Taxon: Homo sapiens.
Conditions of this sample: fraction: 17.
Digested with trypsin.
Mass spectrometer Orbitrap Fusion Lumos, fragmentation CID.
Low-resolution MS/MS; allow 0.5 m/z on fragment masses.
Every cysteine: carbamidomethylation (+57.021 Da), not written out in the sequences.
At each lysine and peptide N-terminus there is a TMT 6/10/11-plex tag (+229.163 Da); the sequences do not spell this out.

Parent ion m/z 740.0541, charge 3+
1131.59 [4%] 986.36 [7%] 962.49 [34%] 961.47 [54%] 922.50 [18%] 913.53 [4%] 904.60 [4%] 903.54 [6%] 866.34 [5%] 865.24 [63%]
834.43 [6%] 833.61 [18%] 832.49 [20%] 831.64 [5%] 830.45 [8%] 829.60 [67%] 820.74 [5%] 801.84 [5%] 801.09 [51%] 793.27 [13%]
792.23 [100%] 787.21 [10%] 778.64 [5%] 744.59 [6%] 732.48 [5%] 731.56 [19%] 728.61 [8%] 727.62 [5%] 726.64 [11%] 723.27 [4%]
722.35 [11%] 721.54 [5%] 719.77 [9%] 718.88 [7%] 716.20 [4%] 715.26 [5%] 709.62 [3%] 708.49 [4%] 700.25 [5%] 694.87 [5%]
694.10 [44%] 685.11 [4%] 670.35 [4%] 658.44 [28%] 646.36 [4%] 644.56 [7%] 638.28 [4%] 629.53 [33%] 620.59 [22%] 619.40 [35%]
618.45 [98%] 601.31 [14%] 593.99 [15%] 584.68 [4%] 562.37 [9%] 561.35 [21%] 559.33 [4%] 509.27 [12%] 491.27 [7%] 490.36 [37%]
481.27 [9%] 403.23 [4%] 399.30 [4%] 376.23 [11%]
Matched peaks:
376.23 y1
481.27 b7²⁺
490.36 y2
491.27 y2 iso1
561.35 y3
562.37 y3 iso1
593.99 b9²⁺
601.31 y15³⁺ or y4-NH3
618.45 y4
619.40 y4 iso1
629.53 y10²⁺
658.44 b10²⁺
670.35 b4
694.10 b11²⁺
731.56 y5
732.48 y5 iso1
744.59 b12²⁺
801.09 b13²⁺
829.60 b14²⁺
832.49 y6
865.24 b15²⁺
903.54 y7
904.60 y7 iso1
961.47 b7
962.49 b7 iso1
Peptide call: TSHDYGAPQEATLGANK (0.99)
Mods: only the fixed ones; Elemental formula: C90[13C]8H154N24[15N]2O32; Mass error: -1.2 ppm; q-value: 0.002; From protein: Peptidyl-prolyl cis-trans isomerase FKBP10 (FKBP10, Q96AY3); Observed mass: 2217.140 Da; Cleavage: one end was not made by the enzyme; Residues whose order the peaks leave open: T1-D4, Y5-A7, P8-Q9